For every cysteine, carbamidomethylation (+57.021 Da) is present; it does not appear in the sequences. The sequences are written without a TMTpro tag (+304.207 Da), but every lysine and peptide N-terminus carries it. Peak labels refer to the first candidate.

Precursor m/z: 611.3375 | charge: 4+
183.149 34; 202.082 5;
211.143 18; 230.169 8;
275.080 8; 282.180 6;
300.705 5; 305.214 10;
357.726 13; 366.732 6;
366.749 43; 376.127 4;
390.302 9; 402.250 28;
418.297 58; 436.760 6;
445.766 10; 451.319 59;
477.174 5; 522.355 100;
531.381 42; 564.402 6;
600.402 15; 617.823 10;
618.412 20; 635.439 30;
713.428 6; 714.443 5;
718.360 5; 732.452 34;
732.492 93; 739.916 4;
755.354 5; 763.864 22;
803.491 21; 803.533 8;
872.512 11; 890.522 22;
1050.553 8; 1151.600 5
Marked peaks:
- y1, 451.319
- y2, 522.355
- y3, 635.439
- y4, 732.492
- y4²⁺, 366.749
- y5, 803.533
- b1, 418.297
- b2, 531.381
- b3, 618.412
- b4, 732.452
- b5, 803.491
- b6, 890.522
- b7, 1050.553
- b8, 1151.600
- b3-H2O, 600.402
- b4-H2O, 714.443
- b6-H2O, 872.512
- a1, 390.302
- int. PL-CO, 183.149
- int. SN, 202.082
- int. PL, 211.143
- int. NC, 275.080
- int. LAP, 282.180
- int. TNC, 376.127
- int. CTTN, 477.174
- intact tag, 305.214
Putative peptide: IISNASCTTNCLAPLAK (confidence 99%)
Modified residues: only the fixed ones | Theoretical neutral mass: 2441.3267 Da | Share of listed intensity explained: 84% | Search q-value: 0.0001 | Protein match: Glyceraldehyde-3-phosphate dehydrogenase (GAPDH, P04406) | Position in protein: 146-162 | Observed mass: 2441.321 Da | Residues the ladder does not order: T9-L12

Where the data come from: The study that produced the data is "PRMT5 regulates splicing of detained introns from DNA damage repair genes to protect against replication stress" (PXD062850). The material is from Homo sapiens. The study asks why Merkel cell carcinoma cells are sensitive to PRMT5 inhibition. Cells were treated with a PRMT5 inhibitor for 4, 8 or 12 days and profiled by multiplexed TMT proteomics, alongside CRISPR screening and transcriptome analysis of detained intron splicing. Sample details: material: Merkel cell carcinoma cells. The proteins were cleaved with trypsin. Mass spectrometer: Orbitrap Eclipse. Fragmentation method: HCD.